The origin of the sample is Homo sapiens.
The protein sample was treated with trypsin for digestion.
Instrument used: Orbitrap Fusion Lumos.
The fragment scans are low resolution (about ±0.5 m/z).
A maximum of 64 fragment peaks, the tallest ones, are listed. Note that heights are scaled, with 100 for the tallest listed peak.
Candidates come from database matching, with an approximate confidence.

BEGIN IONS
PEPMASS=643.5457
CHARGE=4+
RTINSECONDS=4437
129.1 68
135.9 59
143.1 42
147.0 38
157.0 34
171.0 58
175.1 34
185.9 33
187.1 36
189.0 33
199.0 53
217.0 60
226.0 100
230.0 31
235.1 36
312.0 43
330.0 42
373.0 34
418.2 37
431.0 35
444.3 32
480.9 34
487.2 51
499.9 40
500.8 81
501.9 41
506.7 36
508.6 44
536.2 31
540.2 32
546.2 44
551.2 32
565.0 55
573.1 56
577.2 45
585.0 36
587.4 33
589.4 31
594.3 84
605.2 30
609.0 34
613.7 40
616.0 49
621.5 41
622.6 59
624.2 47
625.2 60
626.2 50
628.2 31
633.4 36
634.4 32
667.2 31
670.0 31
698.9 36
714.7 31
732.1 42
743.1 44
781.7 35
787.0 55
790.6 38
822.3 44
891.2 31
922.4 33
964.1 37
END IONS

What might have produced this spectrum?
{"ESMDTINHASQLVEQAHDM[Oxidation]RDK": "99%"}

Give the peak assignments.
y1	147.0
a2	189.0
b2	217.0
y3	418.2
y13^2+	787.0
y14^2+	822.3
y15^2+	891.2

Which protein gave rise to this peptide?
Laminin subunit alpha-4 (LAMA4, Q16363), residues 373 to 394.

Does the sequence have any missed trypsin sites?
1 missed, following R20.

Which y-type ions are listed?
y1, y3, y13, y14 and y15.